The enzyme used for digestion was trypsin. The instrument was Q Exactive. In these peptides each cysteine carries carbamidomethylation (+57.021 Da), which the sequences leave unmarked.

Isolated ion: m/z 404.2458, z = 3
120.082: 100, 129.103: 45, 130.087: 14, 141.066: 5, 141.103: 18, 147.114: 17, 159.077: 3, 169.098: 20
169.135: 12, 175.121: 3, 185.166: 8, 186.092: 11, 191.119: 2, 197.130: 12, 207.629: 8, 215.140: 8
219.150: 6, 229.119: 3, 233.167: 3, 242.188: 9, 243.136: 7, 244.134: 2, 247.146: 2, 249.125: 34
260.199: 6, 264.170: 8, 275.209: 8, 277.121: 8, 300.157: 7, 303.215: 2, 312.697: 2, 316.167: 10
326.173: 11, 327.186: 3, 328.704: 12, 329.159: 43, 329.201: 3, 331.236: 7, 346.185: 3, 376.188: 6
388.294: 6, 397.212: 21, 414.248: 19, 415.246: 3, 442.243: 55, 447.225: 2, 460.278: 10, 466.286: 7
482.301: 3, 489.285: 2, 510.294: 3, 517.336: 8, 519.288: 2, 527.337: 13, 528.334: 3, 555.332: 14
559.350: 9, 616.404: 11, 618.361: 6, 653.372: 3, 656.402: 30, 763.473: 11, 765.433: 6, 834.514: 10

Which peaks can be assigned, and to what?
147.11 is y1 +K, 260.20 is y2 +L, 331.24 is y3 +A, 460.28 is y4 +E, 559.35 is y5 +V, 656.40 is y6 +P, 328.70 is y6^2, 329.16 is b3 +GRD, 442.24 is b4 +I, 555.33 is b5 +I, 129.10 is y1-H2O, 130.09 is y1-NH3, 242.19 is y2-H2O, 414.25 is a4, 527.34 is a5, 300.16 is int VEA, 326.17 is int PVE, 397.21 is int PVEA, 510.29 is int PVEAL

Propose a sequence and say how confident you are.
* GRDIIPVEALK | 0.99